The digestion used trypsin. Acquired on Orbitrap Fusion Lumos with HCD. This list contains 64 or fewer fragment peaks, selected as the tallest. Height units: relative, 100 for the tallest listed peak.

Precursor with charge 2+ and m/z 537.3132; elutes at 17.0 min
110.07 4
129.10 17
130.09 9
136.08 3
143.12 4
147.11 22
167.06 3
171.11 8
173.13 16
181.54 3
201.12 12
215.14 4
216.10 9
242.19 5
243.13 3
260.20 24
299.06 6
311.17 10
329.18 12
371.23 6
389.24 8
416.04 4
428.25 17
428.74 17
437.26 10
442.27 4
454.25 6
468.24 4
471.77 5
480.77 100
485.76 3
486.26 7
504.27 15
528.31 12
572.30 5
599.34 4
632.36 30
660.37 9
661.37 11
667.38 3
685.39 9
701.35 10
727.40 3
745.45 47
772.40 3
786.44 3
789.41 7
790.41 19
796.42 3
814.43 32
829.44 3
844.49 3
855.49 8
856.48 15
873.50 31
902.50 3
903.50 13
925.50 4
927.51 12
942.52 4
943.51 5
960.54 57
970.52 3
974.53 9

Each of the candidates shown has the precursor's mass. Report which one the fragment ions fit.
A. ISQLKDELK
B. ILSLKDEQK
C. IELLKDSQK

Pick A, ISQLKDELK.

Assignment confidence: 0.99
Peak labels: 129.10: y1-H2O, 130.09: y1-NH3, 147.11: y1, 173.13: a2, 201.12: b2, 215.14: int(EL-CO), 216.10: int(SQ), 242.19: y2-H2O, 243.13: int(EL), 260.20: y2, 311.17: b3-H2O, 329.18: b3, 371.23: y3-H2O, 389.24: y3, 428.25: y7-H2O++, 428.74: y7-NH3++, 437.26: y7++, 442.27: b4, 471.77: y8-H2O++, 480.77: y8++, 486.26: y4-H2O, 504.27: y4, 528.31: prec-H2O++, 632.36: y5, 667.38: b6-H2O, 685.39: b6, 745.45: y6, 786.44: a7, 796.42: b7-H2O, 814.43: b7, 855.49: y7-H2O, 856.48: y7-NH3, 873.50: y7, 927.51: b8, 942.52: y8-H2O, 943.51: y8-NH3, 960.54: y8